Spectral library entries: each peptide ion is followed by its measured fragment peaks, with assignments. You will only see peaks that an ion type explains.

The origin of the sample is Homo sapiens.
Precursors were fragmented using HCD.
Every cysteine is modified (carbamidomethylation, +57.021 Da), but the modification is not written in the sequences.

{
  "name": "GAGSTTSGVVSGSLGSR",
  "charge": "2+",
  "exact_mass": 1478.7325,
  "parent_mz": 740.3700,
  "mz_values": [129.067, 175.120, 319.174, 576.311, 663.343, 762.409, 861.484, 918.503, 1005.535, 1106.584, 1207.625],
  "intensity_values": [5.1, 9.3, 10.7, 12.0, 83.3, 100.0, 26.7, 63.2, 77.1, 38.9, 10.2],
  "annotation": ["b2", "y1", "y3", "y6", "y7", "y8", "y9", "y10", "y11", "y12", "y13"]
}
Confidence: fairly confident, 90%

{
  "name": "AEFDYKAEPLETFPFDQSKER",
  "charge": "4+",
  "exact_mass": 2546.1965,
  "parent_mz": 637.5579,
  "mz_values": [175.119, 183.149, 201.087, 211.145, 263.104, 340.187, 360.155, 503.752, 519.292, 577.288, 647.348, 754.339, 762.375, 909.442, 954.411, 1006.499, 1153.550, 1254.621],
  "intensity_values": [17.8, 17.5, 30.6, 12.9, 9.0, 10.9, 13.3, 58.2, 11.3, 13.6, 30.8, 14.0, 31.9, 29.1, 10.3, 100.0, 12.0, 9.1],
  "annotation": ["y1", "internal-PL-CO", "b2", "internal-PL", "internal-FD", "internal-EPL", "internal-PFD", "y8^2", "y4", "y9^2", "y5", "b6", "y6", "y7", "b8", "y8", "y9", "y10"]
}
Confidence: confident, 99%

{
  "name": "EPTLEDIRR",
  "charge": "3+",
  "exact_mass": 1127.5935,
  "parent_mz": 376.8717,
  "mz_values": [112.087, 175.119, 187.144, 197.128, 209.092, 215.139, 222.656, 243.134, 270.192, 280.169, 310.140, 314.194, 335.685, 344.691, 358.162, 401.233, 423.226, 427.279, 442.750, 444.304, 451.757, 459.208, 514.261, 542.306, 559.332, 670.364, 671.348, 688.375],
  "intensity_values": [3.8, 39.7, 48.3, 3.9, 75.8, 18.3, 100.0, 3.5, 6.5, 17.4, 29.9, 7.8, 17.9, 60.3, 4.1, 58.3, 3.6, 5.3, 5.9, 7.3, 92.4, 4.9, 3.7, 6.4, 4.4, 3.2, 10.5, 4.4],
  "annotation": ["imm. R-NH3", "y1", "internal-TL-CO", "internal-TL-H2O", "b2-H2O", "internal-TL", "y3^2", "internal-LE", "internal-IR", "y4^2", "b3-H2O", "y2-NH3", "y5-H2O^2", "y5^2", "internal-LED", "y6^2", "b4-H2O", "y3-NH3", "y7-H2O^2", "y3", "y7^2", "internal-TLED", "internal-EDIR", "y4-NH3", "y4", "y5-H2O", "y5-NH3", "y5"]
}
Confidence: confident, 99%

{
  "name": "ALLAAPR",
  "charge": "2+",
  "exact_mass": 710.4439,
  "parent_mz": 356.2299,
  "mz_values": [157.134, 158.093, 175.119, 185.129, 199.180, 227.174, 255.145, 264.169, 272.172, 298.212, 326.182, 343.209, 414.246, 510.306, 527.331, 640.413],
  "intensity_values": [61.9, 1.2, 8.4, 34.4, 3.2, 1.0, 23.0, 2.9, 8.3, 3.1, 5.5, 22.8, 82.0, 2.6, 100.0, 2.3],
  "annotation": ["a2", "y1-NH3", "y1", "b2", "internal-LL-CO", "internal-LL", "y2-NH3", "y5^2", "y2", "b3", "y3-NH3", "y3", "y4", "y5-NH3", "y5", "y6"]
}
Confidence: fairly confident, 90%
Alternatives: AIIAAPR	doubtful, 5%

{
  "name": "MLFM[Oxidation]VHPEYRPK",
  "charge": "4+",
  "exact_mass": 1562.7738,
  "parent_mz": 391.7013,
  "mz_values": [110.072, 120.081, 217.137, 237.135, 295.110, 320.172, 384.169, 395.217, 440.557, 454.739, 463.745, 513.282, 531.236, 554.799, 563.329, 586.798, 628.332, 660.332, 692.371, 789.424, 926.482],
  "intensity_values": [26.8, 62.9, 56.7, 16.5, 11.0, 13.1, 9.3, 46.2, 14.4, 9.1, 23.9, 9.2, 9.9, 23.6, 31.3, 43.7, 27.4, 37.9, 15.2, 100.0, 12.2],
  "annotation": ["imm. H", "imm. F", "a2", "internal-VH", "internal-FM[Oxidation]", "internal-YR", "internal-M[Oxidation]VH", "y6^2", "y10^3", "y7-H2O^2", "y7^2", "y8^2", "internal-FM[Oxidation]VH", "y9-CH4SO^2", "y4", "y9^2", "y10-CH4SO^2", "y10^2", "y5", "y6", "y7"]
}
Confidence: confident, 99%